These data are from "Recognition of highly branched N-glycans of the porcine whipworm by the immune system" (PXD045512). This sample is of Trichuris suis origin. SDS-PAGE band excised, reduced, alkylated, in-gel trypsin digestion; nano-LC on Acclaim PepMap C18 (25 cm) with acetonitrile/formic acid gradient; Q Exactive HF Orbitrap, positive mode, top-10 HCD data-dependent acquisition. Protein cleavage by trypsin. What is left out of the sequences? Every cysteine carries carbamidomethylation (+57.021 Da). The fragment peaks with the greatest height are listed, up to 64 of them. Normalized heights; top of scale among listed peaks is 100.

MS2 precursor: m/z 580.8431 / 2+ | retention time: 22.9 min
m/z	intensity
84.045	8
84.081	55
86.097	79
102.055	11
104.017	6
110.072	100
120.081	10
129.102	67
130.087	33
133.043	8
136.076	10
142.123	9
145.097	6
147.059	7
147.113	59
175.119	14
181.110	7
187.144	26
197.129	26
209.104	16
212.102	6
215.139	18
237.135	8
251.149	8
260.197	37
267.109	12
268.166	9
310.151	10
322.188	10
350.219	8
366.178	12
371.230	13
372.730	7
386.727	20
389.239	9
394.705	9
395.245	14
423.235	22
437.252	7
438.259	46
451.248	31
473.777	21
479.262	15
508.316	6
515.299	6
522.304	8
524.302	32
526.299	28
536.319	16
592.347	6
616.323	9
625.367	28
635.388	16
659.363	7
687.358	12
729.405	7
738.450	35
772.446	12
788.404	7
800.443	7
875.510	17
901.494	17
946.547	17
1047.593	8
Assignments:
147.11 y1
260.20 y2
389.24 y3
526.30 y4
625.37 y5
738.45 y6
875.51 y7
438.26 y7(2+)
946.55 y8
473.78 y8(2+)
1047.59 y9
524.30 y9(2+)
215.14 b2
423.24 b4
536.32 b5
635.39 b6
772.45 b7
386.73 b7(2+)
901.49 b8
451.25 b8(2+)
129.10 y1-H2O
130.09 y1-NH3
371.23 y3-H2O
515.30 y9-H2O(2+)
197.13 b2-H2O
268.17 b3-H2O
187.14 a2
181.11 int(AH-CO)
209.10 int(AH)
237.14 int(VH)
251.15 int(HL)
267.11 int(HE)
310.15 int(TAH)
322.19 int(AHL)
350.22 int(HLV)
366.18 int(VHE)
479.26 int(LVHE)
84.05 immonium E-H2O
84.08 immonium K-NH3
86.10 immonium L/I
102.06 immonium E
110.07 immonium H
Rank 1: ITAHLVHELK
Estimated probability: 0.99
Modifications: none
Monoisotopic mass: 1159.6713 Da
Explained intensity: 85%
Cleavages seen: 9 of 9
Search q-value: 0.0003
Protein: Acetyl-CoA C-acetyltransferase (M513_10372, A0A085NEL3)
Protein's organism: Trichuris suis
Residues whose order the peaks leave open: none